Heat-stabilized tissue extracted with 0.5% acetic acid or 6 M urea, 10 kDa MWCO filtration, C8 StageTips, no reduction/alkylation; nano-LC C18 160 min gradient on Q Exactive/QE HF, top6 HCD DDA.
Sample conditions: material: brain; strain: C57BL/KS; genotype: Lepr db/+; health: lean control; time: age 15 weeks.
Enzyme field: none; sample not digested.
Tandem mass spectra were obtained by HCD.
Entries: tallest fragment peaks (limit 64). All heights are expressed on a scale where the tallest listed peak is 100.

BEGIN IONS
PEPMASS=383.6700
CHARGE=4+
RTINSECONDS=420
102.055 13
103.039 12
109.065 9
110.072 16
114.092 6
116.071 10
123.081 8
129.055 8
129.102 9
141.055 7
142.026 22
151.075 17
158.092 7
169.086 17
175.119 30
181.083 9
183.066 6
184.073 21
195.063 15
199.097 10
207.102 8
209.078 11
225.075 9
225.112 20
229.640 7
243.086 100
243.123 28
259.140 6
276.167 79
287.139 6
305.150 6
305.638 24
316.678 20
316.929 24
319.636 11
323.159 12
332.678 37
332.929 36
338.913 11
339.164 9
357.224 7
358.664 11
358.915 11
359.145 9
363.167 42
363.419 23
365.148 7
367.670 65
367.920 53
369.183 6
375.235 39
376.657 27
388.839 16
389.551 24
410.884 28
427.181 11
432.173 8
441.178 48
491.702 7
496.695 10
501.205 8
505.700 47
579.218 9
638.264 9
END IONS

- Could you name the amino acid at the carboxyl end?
  That is arginine (R).

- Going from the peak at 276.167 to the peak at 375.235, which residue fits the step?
  Difference 99.068, in line with valine (V) (residue mass 99.068).

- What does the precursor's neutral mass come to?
  1530.651 Da, which is the difference m/z − 1.00728 multiplied by 4.

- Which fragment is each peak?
  175.119: y1 +R | 276.167: y2 +T | 375.235: y3 +V | 501.205: b4 | 638.264: b5 +H | 319.636: b5++ | 376.657: b6++ +N | 441.178: b7++ +E | 505.700: b8++ +E | 579.218: b9++ +M[Oxidation] | 158.092: y1-NH3 | 259.140: y2-NH3 | 357.224: y3-H2O | 432.173: b7-H2O++ | 496.695: b8-H2O++ | 367.670: precursor-CH4SO++++ | 102.055: immonium E | 110.072: immonium H | 367.920: precursor-CH4SO++++ isotope

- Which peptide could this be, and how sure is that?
  #1 DNRDHNEEM[Oxidation]VTR [99%]